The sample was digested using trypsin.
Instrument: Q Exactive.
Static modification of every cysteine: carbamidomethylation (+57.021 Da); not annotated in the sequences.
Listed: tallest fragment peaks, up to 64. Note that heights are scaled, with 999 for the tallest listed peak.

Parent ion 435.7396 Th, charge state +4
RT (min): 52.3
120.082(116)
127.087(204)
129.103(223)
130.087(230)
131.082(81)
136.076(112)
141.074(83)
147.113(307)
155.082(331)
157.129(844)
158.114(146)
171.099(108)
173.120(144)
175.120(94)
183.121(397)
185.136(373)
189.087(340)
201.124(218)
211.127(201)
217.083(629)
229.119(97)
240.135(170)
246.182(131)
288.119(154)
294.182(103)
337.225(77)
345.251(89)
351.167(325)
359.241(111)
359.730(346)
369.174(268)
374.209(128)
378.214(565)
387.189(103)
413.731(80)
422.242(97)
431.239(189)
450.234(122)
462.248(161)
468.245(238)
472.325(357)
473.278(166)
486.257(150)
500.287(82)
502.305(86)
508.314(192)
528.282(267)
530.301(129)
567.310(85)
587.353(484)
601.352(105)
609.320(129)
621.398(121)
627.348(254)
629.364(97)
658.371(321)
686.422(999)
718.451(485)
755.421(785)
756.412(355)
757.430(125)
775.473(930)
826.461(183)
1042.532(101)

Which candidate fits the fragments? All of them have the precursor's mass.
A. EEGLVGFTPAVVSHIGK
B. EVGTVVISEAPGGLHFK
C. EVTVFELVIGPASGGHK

Candidate B, EVGTVVISEAPGGLHFK.

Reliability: confident, 99%
Marked peaks: 120.082: Imm-F, 129.103: y1-H2O, 130.087: y1-NH3, 147.113: y1, 201.124: y5^3, 229.119: b2, 288.119: internal SEA, 294.182: y2, 369.174: b4-H2O, 378.214: y7^2, 387.189: b4, 413.731: y8^2, 431.239: y3, 462.248: internal PGGLH, 468.245: b5-H2O, 486.257: b5, 567.310: b6-H2O, 601.352: y5, 609.320: internal PGGLHF, 658.371: y6, 755.421: y7, 756.412: y15^2, 826.461: y8, 1042.532: y10